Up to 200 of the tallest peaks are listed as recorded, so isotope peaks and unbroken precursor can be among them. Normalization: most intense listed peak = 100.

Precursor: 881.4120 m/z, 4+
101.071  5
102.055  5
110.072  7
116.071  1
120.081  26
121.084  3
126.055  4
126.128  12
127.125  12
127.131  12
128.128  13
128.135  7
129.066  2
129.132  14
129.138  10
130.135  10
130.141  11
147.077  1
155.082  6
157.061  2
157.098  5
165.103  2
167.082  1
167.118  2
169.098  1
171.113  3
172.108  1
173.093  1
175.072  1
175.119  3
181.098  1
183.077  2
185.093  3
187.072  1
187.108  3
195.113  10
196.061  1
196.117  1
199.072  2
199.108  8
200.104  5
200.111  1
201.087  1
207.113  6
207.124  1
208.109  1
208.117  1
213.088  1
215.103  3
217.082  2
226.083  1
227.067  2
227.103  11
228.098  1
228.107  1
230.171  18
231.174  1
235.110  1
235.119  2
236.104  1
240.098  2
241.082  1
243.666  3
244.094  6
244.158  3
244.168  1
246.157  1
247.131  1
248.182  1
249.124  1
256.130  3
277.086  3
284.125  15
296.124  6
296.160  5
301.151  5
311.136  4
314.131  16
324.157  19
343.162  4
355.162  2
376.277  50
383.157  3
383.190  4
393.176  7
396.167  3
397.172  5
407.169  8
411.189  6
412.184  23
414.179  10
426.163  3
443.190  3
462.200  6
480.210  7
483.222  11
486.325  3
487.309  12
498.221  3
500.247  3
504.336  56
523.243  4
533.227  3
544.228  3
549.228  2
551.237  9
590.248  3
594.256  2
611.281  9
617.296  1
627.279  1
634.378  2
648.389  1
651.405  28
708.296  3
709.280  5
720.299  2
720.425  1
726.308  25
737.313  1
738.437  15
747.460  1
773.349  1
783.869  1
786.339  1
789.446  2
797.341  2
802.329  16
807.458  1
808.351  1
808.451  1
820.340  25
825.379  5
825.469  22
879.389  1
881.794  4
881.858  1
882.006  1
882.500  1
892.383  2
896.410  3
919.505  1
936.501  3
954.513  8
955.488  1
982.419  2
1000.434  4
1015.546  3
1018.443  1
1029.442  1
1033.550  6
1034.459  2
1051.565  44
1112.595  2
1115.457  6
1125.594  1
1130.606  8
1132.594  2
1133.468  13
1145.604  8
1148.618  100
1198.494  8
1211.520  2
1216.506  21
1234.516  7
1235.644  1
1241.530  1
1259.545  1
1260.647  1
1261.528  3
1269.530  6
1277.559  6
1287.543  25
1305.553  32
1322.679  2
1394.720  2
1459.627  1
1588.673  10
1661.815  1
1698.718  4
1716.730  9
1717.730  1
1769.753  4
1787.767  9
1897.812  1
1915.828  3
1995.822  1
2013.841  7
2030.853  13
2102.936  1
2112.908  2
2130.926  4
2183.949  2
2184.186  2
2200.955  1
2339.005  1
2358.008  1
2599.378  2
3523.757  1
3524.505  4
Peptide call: EFHHGPDPTDTAPGEQAQDVASSPPESSFQK[TMT6plex] - very high
Molecular formula: C149[13C]4H225N40[15N]O55
Share of listed intensity explained: 80%
From protein: Endoplasmic reticulum resident protein 44 (ERP44, Q9BS26)
Position in protein: 359-389
Explained peaks:
1148.618 y8
504.336 y2
376.277 y1
1051.565 y7
1305.553 b12
651.405 y3
120.081 immonium F
820.340 b7
1287.543 b12-H2O
412.184 PGEQ internal
825.469 y5
1216.506 b11-H2O
324.157 PPE internal
230.171 cleaved tag
802.329 b7-H2O
738.437 y4
284.125 PGE internal
129.132 reporter
128.128 reporter
1133.468 b10
2030.853 b19
127.131 reporter
487.309 y2-NH3
127.125 reporter
126.128 reporter
227.103 PE internal
130.141 reporter
483.222 PGEQA internal
130.135 reporter
195.113 PP internal
129.138 reporter
1588.673 b15
414.179 b3
1716.730 b16
551.237 b4
611.281 PGEQAQ internal
1787.767 b17
1130.606 y8-H2O
199.108 PT internal
407.169 HGPD internal
954.513 y6
128.135 reporter
110.072 immonium H
1234.516 b11
2013.841 b19-NH3
1115.457 b10-H2O
207.113 SF-CO internal
155.082 GP internal
411.189 PDPT internal
1033.550 y7-H2O
244.094 QD internal
1277.559 a12
200.104 QA internal
101.071 immonium Q
157.098 SP-CO internal
102.055 a1
1698.718 b16-H2O
1000.434 b9-H2O
523.243 a4
343.162 QDV internal
1769.753 b17-H2O
498.221 PPESS internal
936.501 y6-H2O
443.190 QAQD internal
244.158 y2-NH3 2+
1915.828 b18
396.167 b3-H2O
215.103 DV internal
185.093 SP internal
187.108 DV-CO internal
486.325 y2-H2O
171.113 VA internal
533.227 b4-H2O
121.084 immonium F M+1
590.248 b5-H2O
1322.679 y10
634.378 y3-NH3
157.061 SS-H2O internal
355.162 APGE internal
167.118 PP-CO internal
2183.949 b21-NH3
217.082 TD internal
199.072 TD-H2O internal
2112.908 b20-NH3
1235.644 y9
1459.627 b14
231.174 cleaved tag M+1
175.072 SS internal
147.077 SS-CO internal
235.110 SF internal
187.072 GE internal
2200.955 b21
2358.008 b23-NH3
213.088 PD internal
228.107 PE internal M+1
172.108 QA-CO internal
167.082 SP-H2O internal
196.117 PP internal M+1
1897.812 b18-H2O
200.111 PT internal M+1
249.124 a2
807.458 y5-H2O
181.098 PT-H2O internal
720.425 y4-H2O
1717.730 b16 M+1
1018.443 b9
169.098 AP internal
173.093 TA internal
208.117 SF-CO internal M+1

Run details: Sample: Homo sapiens. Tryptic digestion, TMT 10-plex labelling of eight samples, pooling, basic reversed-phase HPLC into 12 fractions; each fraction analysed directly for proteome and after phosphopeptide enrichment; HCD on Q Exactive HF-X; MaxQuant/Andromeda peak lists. Recorded for this sample: strain: iPSC line with NKX2-1 GFP and SFTPC tdTomato reporters; material: iPSC-derived alveolar epithelial type 2 cells; genotype: doxycycline-inducible KRAS G12D in AAVS1; extract: whole proteome; tmt mix: doxycycline vs vehicle. Proteolysis: trypsin. Acquisition instrument: Q Exactive HF-X. The software merged each recognised isotope cluster into one peak at charge 1.